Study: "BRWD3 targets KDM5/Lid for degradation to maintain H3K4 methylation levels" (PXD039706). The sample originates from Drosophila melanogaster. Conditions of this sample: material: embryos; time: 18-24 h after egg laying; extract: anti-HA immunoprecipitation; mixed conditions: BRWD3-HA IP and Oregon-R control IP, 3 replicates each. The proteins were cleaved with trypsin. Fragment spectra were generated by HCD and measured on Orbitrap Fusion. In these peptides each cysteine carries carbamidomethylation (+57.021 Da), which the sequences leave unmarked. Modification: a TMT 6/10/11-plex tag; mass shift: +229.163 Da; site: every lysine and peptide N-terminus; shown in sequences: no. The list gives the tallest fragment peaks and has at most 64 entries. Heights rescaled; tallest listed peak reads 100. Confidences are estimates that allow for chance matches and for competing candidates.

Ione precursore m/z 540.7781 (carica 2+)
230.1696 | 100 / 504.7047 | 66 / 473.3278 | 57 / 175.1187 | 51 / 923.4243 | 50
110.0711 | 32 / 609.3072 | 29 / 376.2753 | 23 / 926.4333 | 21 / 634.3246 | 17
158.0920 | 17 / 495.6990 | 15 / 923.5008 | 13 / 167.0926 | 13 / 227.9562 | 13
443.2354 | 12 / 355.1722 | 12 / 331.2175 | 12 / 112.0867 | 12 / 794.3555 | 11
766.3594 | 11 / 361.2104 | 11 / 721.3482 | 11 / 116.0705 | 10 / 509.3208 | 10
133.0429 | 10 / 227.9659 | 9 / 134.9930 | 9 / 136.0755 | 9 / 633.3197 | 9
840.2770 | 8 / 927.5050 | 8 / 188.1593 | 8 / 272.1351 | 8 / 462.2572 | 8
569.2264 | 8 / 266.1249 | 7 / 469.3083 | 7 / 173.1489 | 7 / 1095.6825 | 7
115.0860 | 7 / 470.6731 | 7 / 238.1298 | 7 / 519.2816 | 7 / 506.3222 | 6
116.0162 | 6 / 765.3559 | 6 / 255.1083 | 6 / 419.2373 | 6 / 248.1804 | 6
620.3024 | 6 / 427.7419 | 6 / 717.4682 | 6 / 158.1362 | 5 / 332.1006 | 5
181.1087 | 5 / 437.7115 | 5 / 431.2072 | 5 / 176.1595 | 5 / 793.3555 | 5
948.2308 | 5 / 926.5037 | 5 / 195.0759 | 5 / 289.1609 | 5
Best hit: MTGNCLR
ID confidence: fairly confident
Alternatives: nothing close
Modified residues: only the fixed ones
Calculated mass: 1079.5419 Da
Explained intensity: 27%
Bonds covered: 6 of 6
Source protein: Ribosome biogenesis protein BRX1 homolog (CG11583, Q9VZE6)
Protein positions: 146-152
Species: Drosophila melanogaster
Measured neutral mass: 1079.542 Da
Residues the ladder does not order: none
Peak identities: y1 +R = 175.1187, b1 +M = 361.2104, b2 +T = 462.2572, b3 +G = 519.2816, b4 +N = 633.3197, b5 +C = 793.3555, y1-NH3 = 158.0920, y3-NH3 = 431.2072, a5 = 765.3559, imm. R-NH3 = 112.0867, imm. C(cam) = 133.0429, tag ion = 230.1696